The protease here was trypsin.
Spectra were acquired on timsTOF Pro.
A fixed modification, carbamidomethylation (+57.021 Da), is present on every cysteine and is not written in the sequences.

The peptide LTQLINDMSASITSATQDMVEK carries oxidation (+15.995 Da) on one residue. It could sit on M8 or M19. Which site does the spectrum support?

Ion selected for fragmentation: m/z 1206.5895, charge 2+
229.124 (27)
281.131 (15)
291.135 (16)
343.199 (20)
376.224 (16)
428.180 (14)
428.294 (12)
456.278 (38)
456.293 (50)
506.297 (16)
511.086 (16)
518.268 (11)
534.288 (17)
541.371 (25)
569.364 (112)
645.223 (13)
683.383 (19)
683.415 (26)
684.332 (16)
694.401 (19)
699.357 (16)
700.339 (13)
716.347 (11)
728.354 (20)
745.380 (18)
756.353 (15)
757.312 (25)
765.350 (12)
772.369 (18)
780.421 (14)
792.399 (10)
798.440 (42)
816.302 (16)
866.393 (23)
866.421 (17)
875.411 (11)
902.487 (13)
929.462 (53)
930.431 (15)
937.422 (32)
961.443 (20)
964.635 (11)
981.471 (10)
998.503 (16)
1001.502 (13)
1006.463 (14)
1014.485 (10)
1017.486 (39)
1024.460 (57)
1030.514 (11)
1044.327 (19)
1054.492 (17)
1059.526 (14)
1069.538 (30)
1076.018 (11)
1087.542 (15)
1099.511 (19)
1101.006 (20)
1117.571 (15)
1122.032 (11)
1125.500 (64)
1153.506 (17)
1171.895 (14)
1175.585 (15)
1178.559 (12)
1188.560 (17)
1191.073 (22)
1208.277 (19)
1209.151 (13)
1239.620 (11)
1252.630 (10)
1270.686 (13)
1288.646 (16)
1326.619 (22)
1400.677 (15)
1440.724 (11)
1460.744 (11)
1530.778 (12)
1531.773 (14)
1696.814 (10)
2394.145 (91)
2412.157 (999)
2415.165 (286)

There is a fit between b8 at 929.462, y9 at 1024.460 and y10 at 1125.500 and M19, and none between b8 at 929.462, y9 at 1024.460 and y10 at 1125.500 and M8. The peptide is LTQLINDMSASITSATQDM(+15.99)VEK, with the modification on M19.

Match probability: 0.99
What each peak is: 343.20 b3, 456.28 b4, 541.37 a5, 569.36 b5, 683.42 b6, 765.35 y6, 780.42 b7-H2O, 798.44 b7, 866.39 y7, 929.46 b8, 937.42 y8, 998.50 b9-H2O, 1006.46 y9-H2O, 1024.46 y9, 1069.54 b10-H2O, 1087.54 b10, 1099.51 y20++, 1125.50 y10, 2412.16 p